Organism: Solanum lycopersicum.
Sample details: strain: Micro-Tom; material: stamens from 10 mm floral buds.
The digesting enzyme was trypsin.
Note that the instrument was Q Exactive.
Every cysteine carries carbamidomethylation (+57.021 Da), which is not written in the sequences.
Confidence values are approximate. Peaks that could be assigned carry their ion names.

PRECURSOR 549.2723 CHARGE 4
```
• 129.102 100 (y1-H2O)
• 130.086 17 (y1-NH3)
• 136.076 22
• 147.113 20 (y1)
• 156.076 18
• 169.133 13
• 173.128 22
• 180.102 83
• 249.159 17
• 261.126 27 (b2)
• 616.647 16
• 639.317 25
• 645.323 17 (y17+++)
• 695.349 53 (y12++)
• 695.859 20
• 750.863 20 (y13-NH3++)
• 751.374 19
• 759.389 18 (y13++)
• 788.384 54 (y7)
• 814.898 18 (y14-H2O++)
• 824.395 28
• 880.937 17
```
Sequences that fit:
1) IM(+15.99)SSIEQKEESKGNEQNVK: strong
PTMs: oxidation on M2; Elemental formula: C89H152N26O36S; Calculated monoisotopic mass: 2193.0583 Da; Cleavages seen: 5 of 18; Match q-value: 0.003; Order not fixed by the main ion series: I1-M2, S3-E6, K8-K12, G13-V18